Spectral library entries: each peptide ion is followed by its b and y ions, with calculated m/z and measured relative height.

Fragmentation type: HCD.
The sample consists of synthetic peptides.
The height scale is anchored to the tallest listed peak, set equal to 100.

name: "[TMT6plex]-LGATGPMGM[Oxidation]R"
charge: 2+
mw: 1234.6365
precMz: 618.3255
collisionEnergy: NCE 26
mz: [175.119, 343.254, 379.176, 400.276, 471.313, 572.361, 607.269, 629.382, 664.291, 765.338, 836.375, 857.475, 893.397, 914.497, 1061.532]
abundance: [79, 100, 8, 26, 43, 41, 11, 44, 18, 24, 8, 59, 81, 33, 32]
annotation: ["y1", "b1", "y3", "b2", "b3", "b4", "y5", "b5", "y6", "y7", "y8", "b7", "y9", "b8", "b9"]

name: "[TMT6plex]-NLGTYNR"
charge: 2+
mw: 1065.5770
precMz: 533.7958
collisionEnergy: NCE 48
mz: [175.119, 289.162, 344.213, 452.225, 457.297, 514.319, 553.273, 610.294, 615.366, 723.378, 778.430]
abundance: [92, 12, 100, 9, 40, 81, 5, 16, 49, 11, 3]
annotation: ["y1", "y2", "b1", "y3", "b2", "b3", "y4", "y5", "b4", "y6", "b5"]

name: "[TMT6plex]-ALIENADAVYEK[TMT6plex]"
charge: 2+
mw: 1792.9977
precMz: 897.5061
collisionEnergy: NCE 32
mz: [301.207, 376.276, 414.291, 505.318, 527.375, 656.418, 668.382, 767.450, 770.461, 838.487, 841.498, 953.514, 956.525, 1024.551, 1027.562, 1126.631, 1138.594, 1267.637, 1289.694, 1380.721, 1418.736, 1493.805]
abundance: [73, 73, 100, 38, 74, 59, 83, 26, 32, 90, 28, 32, 85, 24, 45, 55, 44, 55, 16, 38, 21, 25]
annotation: ["b1", "y1", "b2", "y2", "b3", "b4", "y3", "y4", "b5", "y5", "b6", "y6", "b7", "y7", "b8", "b9", "y8", "y9", "b10", "y10", "b11", "y11"]

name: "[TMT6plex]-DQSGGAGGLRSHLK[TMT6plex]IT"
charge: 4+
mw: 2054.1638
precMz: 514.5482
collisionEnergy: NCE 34
mz: [120.066, 233.150, 345.197, 437.608, 451.567, 461.287, 473.256, 480.295, 528.312, 560.288, 564.802, 590.407, 598.887, 608.348, 617.309, 627.398, 646.042, 655.909, 674.331, 676.847, 691.427, 703.492, 719.938, 745.368, 748.449, 791.965]
abundance: [2, 4, 28, 4, 4, 8, 45, 10, 5, 15, 4, 21, 3, 35, 20, 16, 3, 100, 63, 40, 26, 7, 37, 4, 20, 5]
annotation: ["y1", "y2", "b1", "y10³⁺", "b12³⁺", "y11³⁺", "b2", "y12³⁺", "y14³⁺", "b3", "b10²⁺", "y3", "y8²⁺", "b14³⁺", "b4", "y9²⁺", "b15³⁺", "y10²⁺", "b5", "b12²⁺", "y11²⁺", "y4", "y12²⁺", "b6", "y13²⁺", "y14²⁺"]

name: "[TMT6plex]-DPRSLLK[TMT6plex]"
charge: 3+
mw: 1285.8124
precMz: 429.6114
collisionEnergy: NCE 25
mz: [345.197, 376.276, 471.819, 689.476]
abundance: [55, 1, 100, 1]
annotation: ["b1", "y1", "y6²⁺", "y4"]

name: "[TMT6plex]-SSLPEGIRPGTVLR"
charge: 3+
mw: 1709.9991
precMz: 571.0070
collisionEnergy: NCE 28
mz: [175.119, 317.202, 321.700, 404.234, 484.804, 517.318, 535.314, 597.851, 642.393, 662.875, 697.909, 712.409, 743.414, 768.951, 800.435]
abundance: [33, 4, 9, 4, 100, 25, 30, 6, 35, 10, 9, 33, 45, 56, 11]
annotation: ["y1", "b1", "y6²⁺", "b2", "y9²⁺", "b3", "b8²⁺", "y11²⁺", "y6", "b11²⁺", "y13²⁺", "b12²⁺", "b5", "b13²⁺", "b6"]

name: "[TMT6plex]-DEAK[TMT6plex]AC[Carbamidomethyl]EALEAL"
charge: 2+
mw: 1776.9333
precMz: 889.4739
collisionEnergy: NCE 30
mz: [132.102, 203.139, 345.197, 474.240, 545.277, 567.305, 631.826, 667.345, 723.887, 788.408, 823.927, 902.535, 973.572, 1262.645, 1304.708, 1333.682]
abundance: [3, 2, 8, 5, 2, 6, 33, 59, 53, 100, 47, 2, 1, 2, 1, 2]
annotation: ["y1", "y2", "b1", "b2", "b3", "b6²⁺", "b7²⁺", "b8²⁺", "b9²⁺", "b10²⁺", "b11²⁺", "b4", "b5", "b7", "y10", "b8"]

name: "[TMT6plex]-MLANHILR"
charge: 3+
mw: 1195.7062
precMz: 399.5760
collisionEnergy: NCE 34
mz: [175.119, 269.677, 288.203, 326.698, 361.211, 362.217, 398.720, 401.287, 418.759, 474.295, 538.346, 545.332, 652.389, 659.375, 723.426, 796.434, 836.510]
abundance: [57, 44, 87, 3, 57, 10, 10, 100, 2, 60, 22, 47, 9, 53, 5, 2, 3]
annotation: ["y1", "y4²⁺", "y2", "y5²⁺", "b1", "y6²⁺", "b5²⁺", "y3", "y7²⁺", "b2", "y4", "b3", "y5", "b4", "y6", "b5", "y7"]

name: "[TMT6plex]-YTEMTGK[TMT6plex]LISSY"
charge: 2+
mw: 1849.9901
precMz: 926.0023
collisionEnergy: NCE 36
mz: [182.081, 269.113, 356.145, 393.234, 494.281, 623.324, 635.349, 691.891, 748.433, 754.364, 791.949, 835.465, 855.412, 912.433, 939.571, 996.593, 1097.640, 1228.681, 1269.691, 1357.724, 1382.775, 1458.771]
abundance: [5, 2, 2, 54, 25, 63, 100, 81, 46, 37, 22, 7, 25, 14, 7, 17, 17, 25, 5, 7, 3, 12]
annotation: ["y1", "y2", "y3", "b1", "b2", "b3", "b7²⁺", "b8²⁺", "b9²⁺", "b4", "b10²⁺", "b11²⁺", "b5", "b6", "y6", "y7", "y8", "y9", "b7", "y10", "b8", "y11"]

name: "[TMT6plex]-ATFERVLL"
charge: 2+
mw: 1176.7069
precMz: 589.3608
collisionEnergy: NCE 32
mz: [132.102, 245.186, 301.207, 402.255, 417.737, 467.271, 500.355, 523.813, 549.323, 678.366, 776.466, 877.514]
abundance: [9, 28, 52, 19, 100, 36, 36, 65, 46, 54, 16, 52]
annotation: ["y1", "y2", "b1", "b2", "b5²⁺", "b6²⁺", "y4", "b7²⁺", "b3", "b4", "y6", "y7"]

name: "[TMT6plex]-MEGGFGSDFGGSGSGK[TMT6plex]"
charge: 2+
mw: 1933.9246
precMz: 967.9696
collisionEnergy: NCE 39
mz: [361.211, 376.276, 433.297, 490.253, 520.329, 547.275, 564.280, 577.351, 604.296, 664.383, 721.404, 751.365, 778.426, 808.386, 895.418, 925.494, 1010.445, 1040.521, 1127.553, 1157.513, 1184.574, 1214.535, 1271.556, 1331.643, 1358.588, 1388.664, 1415.610, 1445.686, 1502.642, 1559.663, 1574.728]
abundance: [94, 45, 50, 100, 31, 37, 2, 44, 56, 30, 32, 37, 52, 20, 16, 84, 88, 15, 12, 11, 22, 13, 9, 8, 5, 8, 4, 18, 3, 3, 9]
annotation: ["b1", "y1", "y2", "b2", "y3", "b3", "y10²⁺", "y4", "b4", "y5", "y6", "b5", "y7", "b6", "b7", "y8", "b8", "y9", "y10", "b9", "y11", "b10", "b11", "y12", "b12", "y13", "b13", "y14", "b14", "b15", "y15"]

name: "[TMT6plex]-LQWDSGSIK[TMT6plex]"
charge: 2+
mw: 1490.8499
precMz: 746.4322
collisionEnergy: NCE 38
mz: [343.254, 376.276, 471.313, 489.360, 576.392, 633.413, 657.392, 720.445, 772.419, 835.472, 859.451, 916.473, 1003.505, 1021.552, 1116.589, 1149.610]
abundance: [100, 90, 74, 19, 11, 16, 11, 53, 44, 20, 7, 6, 15, 18, 6, 12]
annotation: ["b1", "y1", "b2", "y2", "y3", "y4", "b3", "y5", "b4", "y6", "b5", "b6", "b7", "y7", "b8", "y8"]